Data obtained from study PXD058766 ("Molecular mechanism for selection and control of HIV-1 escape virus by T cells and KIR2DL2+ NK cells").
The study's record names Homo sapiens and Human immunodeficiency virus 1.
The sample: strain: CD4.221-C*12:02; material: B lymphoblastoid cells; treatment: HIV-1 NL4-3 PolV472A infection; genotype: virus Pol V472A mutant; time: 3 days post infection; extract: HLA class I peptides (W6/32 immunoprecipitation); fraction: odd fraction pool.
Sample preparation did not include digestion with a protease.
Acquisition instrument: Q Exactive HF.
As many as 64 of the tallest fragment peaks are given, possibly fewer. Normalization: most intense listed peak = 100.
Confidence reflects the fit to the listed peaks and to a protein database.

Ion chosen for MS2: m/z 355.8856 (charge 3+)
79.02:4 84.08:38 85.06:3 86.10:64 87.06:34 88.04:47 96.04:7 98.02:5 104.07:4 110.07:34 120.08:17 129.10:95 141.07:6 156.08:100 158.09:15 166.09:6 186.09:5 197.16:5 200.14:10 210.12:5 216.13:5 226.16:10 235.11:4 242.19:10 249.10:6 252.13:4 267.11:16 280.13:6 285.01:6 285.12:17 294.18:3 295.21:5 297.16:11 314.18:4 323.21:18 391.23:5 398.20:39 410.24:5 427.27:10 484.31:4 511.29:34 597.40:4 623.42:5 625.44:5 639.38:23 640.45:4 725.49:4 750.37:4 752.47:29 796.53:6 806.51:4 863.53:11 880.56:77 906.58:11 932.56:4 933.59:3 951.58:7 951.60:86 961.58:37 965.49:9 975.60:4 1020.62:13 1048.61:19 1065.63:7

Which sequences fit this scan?
NAKLKILEH, high

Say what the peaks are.
84.08 -> imm K-NH3, 86.10 -> imm L/I, 87.06 -> a1, 110.07 -> imm H, 156.08 -> y1, 158.09 -> a2, 186.09 -> b2, 200.14 -> internal AK, 242.19 -> internal KL, 267.11 -> y2-H2O, 285.12 -> y2, 297.16 -> b3-NH3, 314.18 -> b3, 398.20 -> y3, 410.24 -> b4-NH3, 427.27 -> b4, 484.31 -> internal KILE, 511.29 -> y4, 639.38 -> y5, 752.47 -> y6, 863.53 -> y7-NH3, 880.56 -> y7, 933.59 -> y8-H2O, 951.60 -> y8, 1065.63 -> precursor